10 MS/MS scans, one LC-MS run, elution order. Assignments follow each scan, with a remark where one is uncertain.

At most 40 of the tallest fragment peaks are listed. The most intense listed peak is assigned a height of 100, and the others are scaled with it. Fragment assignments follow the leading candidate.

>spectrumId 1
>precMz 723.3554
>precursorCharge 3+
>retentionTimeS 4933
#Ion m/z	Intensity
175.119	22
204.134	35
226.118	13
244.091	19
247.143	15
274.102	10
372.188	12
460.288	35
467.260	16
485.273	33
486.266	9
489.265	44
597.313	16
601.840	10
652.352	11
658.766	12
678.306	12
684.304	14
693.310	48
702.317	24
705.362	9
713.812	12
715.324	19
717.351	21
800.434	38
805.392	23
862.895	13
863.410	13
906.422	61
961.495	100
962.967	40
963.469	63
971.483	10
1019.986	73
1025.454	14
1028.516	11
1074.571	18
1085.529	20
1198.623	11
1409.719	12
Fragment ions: 175.119 is y1 +R; 460.288 is y4 +AIT; 597.313 is y10 2+; 805.392 is y14 2+; 906.422 is y16 2+ +SD; 962.967 is y17 2+ +I; 1019.986 is y18 2+ +N; 226.118 is b2-NH3; 717.351 is precursor-NH3 3+; 963.469 is y17 2+ iso1
Top candidate: KNISDSEAEVSRFEDAITR isolated at M+1
Match probability: 0.85
Competing matches: KN[+0.9840]ISDSEAEVSRFEDAITR, 0.05

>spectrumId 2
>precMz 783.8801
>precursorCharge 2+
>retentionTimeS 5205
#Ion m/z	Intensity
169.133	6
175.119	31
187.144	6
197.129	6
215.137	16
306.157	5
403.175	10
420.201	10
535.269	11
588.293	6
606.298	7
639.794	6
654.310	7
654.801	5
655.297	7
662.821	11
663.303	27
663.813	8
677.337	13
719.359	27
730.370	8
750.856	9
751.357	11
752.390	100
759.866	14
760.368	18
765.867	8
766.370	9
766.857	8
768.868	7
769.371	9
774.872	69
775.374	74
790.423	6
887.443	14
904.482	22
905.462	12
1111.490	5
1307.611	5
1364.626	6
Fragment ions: 175.119 is y1 +R; 306.157 is y2 +M; 420.201 is y3 +N; 606.298 is y5 +SV; 677.337 is y6 +A; 790.423 is y7 +I; 904.482 is y8 +N; 662.821 is y12 2+; 719.359 is y13 2+ +L; 663.303 is b6; 403.175 is y3-NH3; 588.293 is y5-H2O; 887.443 is y8-NH3; 1111.490 is y10-NH3; 1307.611 is y12-NH3; 654.310 is y12-NH3 2+; 215.137 is a2; 774.872 is precursor-H2O 2+; 775.374 is precursor-NH3 2+; 169.133 is int PV-CO; 197.129 is int PV
Top candidate: ELPVSDNIASVNMR and a sodium ion in place of a proton (+21.982 Da), position not fixed by the fragments
Match probability: 0.90
Competing matches: none

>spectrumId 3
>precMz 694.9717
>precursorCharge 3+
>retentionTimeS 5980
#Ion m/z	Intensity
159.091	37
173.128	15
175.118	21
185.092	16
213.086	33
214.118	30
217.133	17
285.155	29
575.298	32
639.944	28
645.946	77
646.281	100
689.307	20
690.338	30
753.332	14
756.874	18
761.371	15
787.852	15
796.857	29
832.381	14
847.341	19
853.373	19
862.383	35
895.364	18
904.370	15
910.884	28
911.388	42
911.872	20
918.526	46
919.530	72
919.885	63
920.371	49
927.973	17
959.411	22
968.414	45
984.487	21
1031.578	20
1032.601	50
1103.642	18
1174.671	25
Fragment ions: 1031.578 is y9; 753.332 is y13 2+; 796.857 is y14 2+ +S; 862.383 is y15 2+ +M; 919.885 is y16 2+ +D; 968.414 is y17 2+ +P; 645.946 is y17 3+; 904.370 is b16 2+; 787.852 is y14-H2O 2+; 853.373 is y15-H2O 2+; 910.884 is y16-H2O 2+; 911.388 is y16-NH3 2+; 959.411 is y17-H2O 2+; 895.364 is b16-H2O 2+; 217.133 is a2; 689.307 is precursor-NH3 3+; 646.281 is y17 3+ iso1
Top candidate: FPDMSSAYDKDLSQLAEK + a calcium ion in place of two protons (+37.947 Da) (site open)
Match probability: 0.40
Competing matches: none

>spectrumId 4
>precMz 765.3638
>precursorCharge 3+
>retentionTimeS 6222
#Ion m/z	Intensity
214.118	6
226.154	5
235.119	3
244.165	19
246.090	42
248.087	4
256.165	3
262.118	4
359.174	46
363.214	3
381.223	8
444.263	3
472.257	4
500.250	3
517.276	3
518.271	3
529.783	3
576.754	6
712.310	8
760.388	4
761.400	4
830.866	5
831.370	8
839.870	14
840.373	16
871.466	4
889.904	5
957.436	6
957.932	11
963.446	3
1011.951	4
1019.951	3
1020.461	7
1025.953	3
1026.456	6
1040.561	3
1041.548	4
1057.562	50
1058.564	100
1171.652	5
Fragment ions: 244.165 is y2 +PK; 381.223 is y3 +H; 871.466 is y7; 839.870 is y16 2+; 1019.951 is y19 2+ +NFV; 256.165 is b3 +GVV; 517.276 is b5 +NF; 1025.953 is b20 2+; 226.154 is y2-H2O; 363.214 is y3-H2O; 830.866 is y16-H2O 2+; 500.250 is b5-NH3; 831.370 is y16-H2O 2+ iso1; 840.373 is y16 2+ iso1; 1020.461 is y19 2+ iso1; 1026.456 is b20 2+ iso1
Top candidate: GVVNFVPGSGAEVGDYLVDHPK, carrying a calcium ion in place of two protons (+37.947 Da) at an undetermined site
Match probability: 0.40
Competing matches: none

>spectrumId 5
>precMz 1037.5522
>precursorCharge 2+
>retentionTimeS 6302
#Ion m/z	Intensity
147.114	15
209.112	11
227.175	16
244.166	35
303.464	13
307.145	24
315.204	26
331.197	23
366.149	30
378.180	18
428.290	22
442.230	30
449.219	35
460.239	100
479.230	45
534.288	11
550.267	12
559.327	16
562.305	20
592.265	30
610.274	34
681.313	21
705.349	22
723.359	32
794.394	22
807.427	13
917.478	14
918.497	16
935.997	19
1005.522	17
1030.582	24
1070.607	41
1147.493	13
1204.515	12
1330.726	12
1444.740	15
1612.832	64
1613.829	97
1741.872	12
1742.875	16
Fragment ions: 147.114 is y1 +K; 307.145 is y2 +C[+57.0215]; 378.180 is y3 +A; 449.219 is y4 +A; 562.305 is y5 +I; 917.478 is y8 +NQI; 1030.582 is y9 +I; 1444.740 is y13; 1612.832 is y15 +PA; 1741.872 is y16 +E; 331.197 is b3 +TTK; 460.239 is b4 +E; 442.230 is b4-H2O; 1613.829 is y15 iso1; 1742.875 is y16 iso1
Top candidate: TTKEPADADIINQIIAAC[+57.0215]K isolated at M+2
Match probability: 0.90
Competing matches: none

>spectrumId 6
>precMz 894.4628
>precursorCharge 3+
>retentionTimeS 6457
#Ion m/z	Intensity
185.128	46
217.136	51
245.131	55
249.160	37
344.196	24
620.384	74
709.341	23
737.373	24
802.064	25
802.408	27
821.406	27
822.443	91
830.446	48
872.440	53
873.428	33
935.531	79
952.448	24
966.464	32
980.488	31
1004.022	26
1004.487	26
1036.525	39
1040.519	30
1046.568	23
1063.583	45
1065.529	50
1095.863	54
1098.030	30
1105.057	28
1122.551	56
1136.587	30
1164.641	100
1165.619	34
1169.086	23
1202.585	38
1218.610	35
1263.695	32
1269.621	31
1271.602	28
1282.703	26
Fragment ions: 620.384 is y5; 822.443 is y7 +SD; 935.531 is y8 +I; 1063.583 is y9 +Q; 1164.641 is y10 +T; 1263.695 is y11 +V; 245.131 is b2 +IM; 344.196 is b3 +V; 966.464 is b9; 1065.529 is b10 +V; 1122.551 is b11 +G; 1269.621 is b12 +F; 1046.568 is y9-NH3; 217.136 is a2
Top candidate: IMVAGHLDEVGFM[+15.9949]VTQISDKGFLR isolated at M+2
Match probability: 0.99
Competing matches: none

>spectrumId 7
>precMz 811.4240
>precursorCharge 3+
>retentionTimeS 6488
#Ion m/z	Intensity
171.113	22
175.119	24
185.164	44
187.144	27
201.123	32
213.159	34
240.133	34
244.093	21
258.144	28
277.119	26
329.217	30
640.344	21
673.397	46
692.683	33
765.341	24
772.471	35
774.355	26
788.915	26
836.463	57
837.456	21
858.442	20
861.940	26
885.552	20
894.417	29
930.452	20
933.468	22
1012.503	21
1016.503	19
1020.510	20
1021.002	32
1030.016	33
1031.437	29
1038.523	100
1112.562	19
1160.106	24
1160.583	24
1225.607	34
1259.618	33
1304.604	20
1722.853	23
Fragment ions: 175.119 is y1 +R; 673.397 is y6; 772.471 is y7 +V; 885.552 is y8 +L; 933.468 is y16 2+; 1038.523 is y18 2+ +PI; 1160.106 is y21 2+ +SGV; 201.123 is b2 +IS; 258.144 is b3 +G; 774.355 is b14 2+; 1030.016 is y18-NH3 2+; 240.133 is b3-H2O; 765.341 is b14-H2O 2+
Top candidate: ISGVPIVDNNEDQKLVGIITNR plus a potassium ion in place of a proton (+37.956 Da), site not determined
Match probability: 0.40
Competing matches: none

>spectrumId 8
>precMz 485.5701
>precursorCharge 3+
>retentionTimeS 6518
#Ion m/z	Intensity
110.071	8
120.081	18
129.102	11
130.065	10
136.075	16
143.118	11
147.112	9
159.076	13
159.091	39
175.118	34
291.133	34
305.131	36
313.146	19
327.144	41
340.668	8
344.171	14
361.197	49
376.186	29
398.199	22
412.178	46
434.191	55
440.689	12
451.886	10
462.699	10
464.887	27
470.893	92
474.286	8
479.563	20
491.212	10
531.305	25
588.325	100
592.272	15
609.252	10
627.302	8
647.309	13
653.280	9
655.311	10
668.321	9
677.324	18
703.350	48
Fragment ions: 175.118 is y1 +R; 361.197 is y2 +W; 531.305 is y4 +GI; 588.325 is y5 +G; 703.350 is y6 +D; 592.272 is y10 2+; 677.324 is y12 2+ +GL; 451.886 is y12 3+; 159.076 is b2 +TG; 653.280 is b6; 344.171 is y2-NH3; 668.321 is y12-H2O 2+; 479.563 is precursor-H2O 3+; 159.091 is imm. W
Top candidate: TGLTIEVDGGIWR, carrying a calcium ion in place of two protons (+37.947 Da) at an undetermined site
Match probability: 0.90
Competing matches: none

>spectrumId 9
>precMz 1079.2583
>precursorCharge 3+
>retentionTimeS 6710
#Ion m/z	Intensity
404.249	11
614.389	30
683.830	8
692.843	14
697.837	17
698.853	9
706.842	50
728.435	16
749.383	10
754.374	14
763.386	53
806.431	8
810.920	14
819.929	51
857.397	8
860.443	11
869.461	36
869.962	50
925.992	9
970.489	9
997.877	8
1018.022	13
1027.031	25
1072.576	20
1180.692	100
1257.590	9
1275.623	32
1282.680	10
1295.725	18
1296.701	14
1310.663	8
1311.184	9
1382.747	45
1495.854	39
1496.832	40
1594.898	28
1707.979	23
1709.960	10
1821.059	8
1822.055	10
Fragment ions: 404.249 is y3 +KEK; 614.389 is y5 +PI; 728.435 is y6 +N; 1180.692 is y10; 1295.725 is y11 +D; 1382.747 is y12 +S; 1495.854 is y13 +L; 1594.898 is y14 +V; 1707.979 is y15 +L; 1821.059 is y16 +L; 857.397 is b8; 970.489 is b9 +I; 1275.623 is b12 +FSA; 706.842 is b13 2+ +H; 763.386 is b14 2+ +L; 819.929 is b15 2+ +L; 869.461 is b16 2+ +V; 925.992 is b17 2+ +L; 1027.031 is b19 2+ +SD; 1257.590 is b12-H2O; 697.837 is b13-H2O 2+; 754.374 is b14-H2O 2+; 810.920 is b15-H2O 2+; 860.443 is b16-H2O 2+; 1018.022 is b19-H2O 2+; 1072.576 is precursor-NH3 3+; 869.962 is b16 2+ iso1; 1822.055 is y16 iso1
Top candidate: ELGQDKADIFSAHLLVLSDPELLNPIKEK isolated at M+3
Match probability: 0.90
Competing matches: none

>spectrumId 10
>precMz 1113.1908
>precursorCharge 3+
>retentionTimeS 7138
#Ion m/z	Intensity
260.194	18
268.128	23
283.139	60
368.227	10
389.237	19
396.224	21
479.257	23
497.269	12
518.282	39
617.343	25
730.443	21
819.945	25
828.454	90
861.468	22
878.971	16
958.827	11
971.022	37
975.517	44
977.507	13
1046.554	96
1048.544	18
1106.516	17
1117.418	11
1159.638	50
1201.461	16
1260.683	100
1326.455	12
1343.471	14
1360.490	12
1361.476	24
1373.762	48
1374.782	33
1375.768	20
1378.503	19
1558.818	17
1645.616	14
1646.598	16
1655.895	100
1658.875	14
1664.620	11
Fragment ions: 260.194 is y2 +LK; 389.237 is y3 +E; 518.282 is y4 +E; 617.343 is y5 +V; 730.443 is y6 +L; 861.468 is y7 +M; 975.517 is y8 +N; 1046.554 is y9 +A; 1159.638 is y10 +L; 1260.683 is y11 +T; 1373.762 is y12 +L; 1558.818 is y14 +GQ; 1655.895 is y15 +P; 828.454 is y15 2+; 878.971 is y16 2+ +T; 1117.418 is b10; 1378.503 is b12 +TC[+57.0215]; 479.257 is y8-H2O 2+; 819.945 is y15-NH3 2+; 1201.461 is b11-NH3; 1360.490 is b12-H2O; 1361.476 is b12-NH3; 1106.516 is precursor-NH3 3+; 283.139 is int PGQ; 396.224 is int PGQL; 497.269 is int PGQLT
Top candidate: VDTQSNENNDTC[+57.0215]P[+15.9949]STPGQLTLANMLVEELK isolated at M+3
Match probability: 0.98
Competing matches: none

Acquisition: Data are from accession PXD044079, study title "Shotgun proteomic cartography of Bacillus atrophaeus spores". Organism: Bacillus atrophaeus ATCC 9372. Recorded for this sample: strain: ATCC 9372; material: spores; extract: SDS-PAGE single band, trypsin digest. The protease used was trypsin. The spectra were recorded on Q Exactive HF.